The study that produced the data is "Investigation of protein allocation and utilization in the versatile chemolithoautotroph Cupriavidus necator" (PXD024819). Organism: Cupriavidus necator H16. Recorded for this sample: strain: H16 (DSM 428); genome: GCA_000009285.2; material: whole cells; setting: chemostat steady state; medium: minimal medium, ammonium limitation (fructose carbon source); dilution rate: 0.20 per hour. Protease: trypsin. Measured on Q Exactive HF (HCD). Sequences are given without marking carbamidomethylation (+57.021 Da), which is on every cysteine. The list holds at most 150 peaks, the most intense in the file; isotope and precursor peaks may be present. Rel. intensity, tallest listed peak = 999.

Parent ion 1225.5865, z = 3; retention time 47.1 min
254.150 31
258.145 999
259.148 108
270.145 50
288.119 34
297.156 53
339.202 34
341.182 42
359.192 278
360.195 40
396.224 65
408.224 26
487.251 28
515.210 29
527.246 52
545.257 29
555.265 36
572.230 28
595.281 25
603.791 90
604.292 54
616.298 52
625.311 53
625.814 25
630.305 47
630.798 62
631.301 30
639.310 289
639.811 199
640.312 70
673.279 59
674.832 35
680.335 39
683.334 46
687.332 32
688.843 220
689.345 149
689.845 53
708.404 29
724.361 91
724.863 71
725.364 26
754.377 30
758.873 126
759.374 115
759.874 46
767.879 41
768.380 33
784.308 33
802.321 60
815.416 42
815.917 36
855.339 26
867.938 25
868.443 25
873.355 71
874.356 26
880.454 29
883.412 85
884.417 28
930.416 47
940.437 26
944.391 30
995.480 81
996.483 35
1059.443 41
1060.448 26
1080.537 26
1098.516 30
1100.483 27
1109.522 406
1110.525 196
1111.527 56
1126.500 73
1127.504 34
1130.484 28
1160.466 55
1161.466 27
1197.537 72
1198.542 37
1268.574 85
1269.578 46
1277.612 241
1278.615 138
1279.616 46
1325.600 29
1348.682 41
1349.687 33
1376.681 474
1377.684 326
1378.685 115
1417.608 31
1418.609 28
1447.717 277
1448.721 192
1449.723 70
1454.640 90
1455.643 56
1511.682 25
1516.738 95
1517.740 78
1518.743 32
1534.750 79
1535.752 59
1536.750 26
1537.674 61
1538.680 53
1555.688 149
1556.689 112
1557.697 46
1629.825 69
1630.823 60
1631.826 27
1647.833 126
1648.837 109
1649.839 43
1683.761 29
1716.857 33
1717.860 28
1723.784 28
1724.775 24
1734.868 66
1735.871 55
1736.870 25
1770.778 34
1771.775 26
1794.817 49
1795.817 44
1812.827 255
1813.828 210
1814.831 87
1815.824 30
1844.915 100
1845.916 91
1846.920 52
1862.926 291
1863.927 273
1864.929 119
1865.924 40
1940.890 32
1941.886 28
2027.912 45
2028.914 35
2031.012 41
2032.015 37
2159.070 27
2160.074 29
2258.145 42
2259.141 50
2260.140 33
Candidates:
* GVTVITHGDDNPAVASISQPAGAVSEAAEGGEAAGETPAA, 0.99
Modifications: none
Elemental formula: C153H244N44O61
Error: +0.9 ppm
Matched intensity: 82%
Cleavages seen: 21 of 39
From protein: Large ribosomal subunit protein bL25 (rplY, Q0KEP9)
Location: 166-205
Peak annotations: 359.19 -> y_4; 545.26 -> y_6; 616.30 -> y_7; 687.33 -> y_8; 930.42 -> y_11; 1417.61 -> y_16; 1812.83 -> y_21; 1940.89 -> y_22; 2027.91 -> y_23; 258.15 -> b_3; 708.40 -> b_7; 880.45 -> b_9; 995.48 -> b_10; 1109.52 -> b_11; 555.27 -> b_11 2+; 603.79 -> b_12 2+; 1277.61 -> b_13; 639.31 -> b_13 2+; 1376.68 -> b_14; 688.84 -> b_14 2+; 1447.72 -> b_15; 724.36 -> b_15 2+; 1534.75 -> b_16; 767.88 -> b_16 2+; 1647.83 -> b_17; 1734.87 -> b_18; 867.94 -> b_18 2+; 1862.93 -> b_19; 2031.01 -> b_21; 2159.07 -> b_23; 2258.15 -> b_24; 341.18 -> y_4-H2O; 527.25 -> y_6-H2O; 1794.82 -> y_21-H2O; 339.20 -> b_4-H2O; 595.28 -> b_12-NH3 2+; 630.31 -> b_13-H2O 2+; 630.80 -> b_13-NH3 2+; 680.34 -> b_14-NH3 2+; 1516.74 -> b_16-H2O; 758.87 -> b_16-H2O 2+; 1629.83 -> b_17-H2O; 815.42 -> b_17-H2O 2+; 1716.86 -> b_18-H2O; 1844.92 -> b_19-H2O; 1348.68 -> a_14; 270.15 -> int. TPA; 288.12 -> int. SEA; 297.16 -> int. QPA; 396.22 -> int. PAGAV; 259.15 -> b_3 13C; 360.20 -> y_4 13C; 604.29 -> b_12 2+ 13C; 631.30 -> b_13-NH3 2+ 13C; 639.81 -> b_13 2+ 13C; 640.31 -> b_13 2+ 13C2; 689.35 -> b_14 2+ 13C; 689.85 -> b_14 2+ 13C2; 724.86 -> b_15 2+ 13C; 725.36 -> b_15 2+ 13C2; 759.37 -> b_16-H2O 2+ 13C; 759.87 -> b_16-H2O 2+ 13C2; 768.38 -> b_16 2+ 13C; 815.92 -> b_17-H2O 2+ 13C; 868.44 -> b_18 2+ 13C; 996.48 -> b_10 13C; 1110.53 -> b_11 13C; 1111.53 -> b_11 13C2; 1278.62 -> b_13 13C; 1279.62 -> b_13 13C2; 1349.69 -> a_14 13C; 1377.68 -> b_14 13C; 1378.69 -> b_14 13C2; 1418.61 -> y_16 13C; 1448.72 -> b_15 13C; 1449.72 -> b_15 13C2; 1517.74 -> b_16-H2O 13C; 1518.74 -> b_16-H2O 13C2; 1535.75 -> b_16 13C; 1536.75 -> b_16 13C2; 1630.82 -> b_17-H2O 13C; 1631.83 -> b_17-H2O 13C2; 1648.84 -> b_17 13C; 1649.84 -> b_17 13C2; 1717.86 -> b_18-H2O 13C; 1735.87 -> b_18 13C; 1736.87 -> b_18 13C2; 1795.82 -> y_21-H2O 13C; 1813.83 -> y_21 13C; 1814.83 -> y_21 13C2; 1815.82 -> y_21 13C3; 1845.92 -> b_19-H2O 13C; 1846.92 -> b_19-H2O 13C2; 1863.93 -> b_19 13C; 1864.93 -> b_19 13C2; 1865.92 -> b_19 13C3; 1941.89 -> y_22 13C; 2028.91 -> y_23 13C; 2032.02 -> b_21 13C; 2160.07 -> b_23 13C; 2259.14 -> b_24 13C; 2260.14 -> b_24 13C2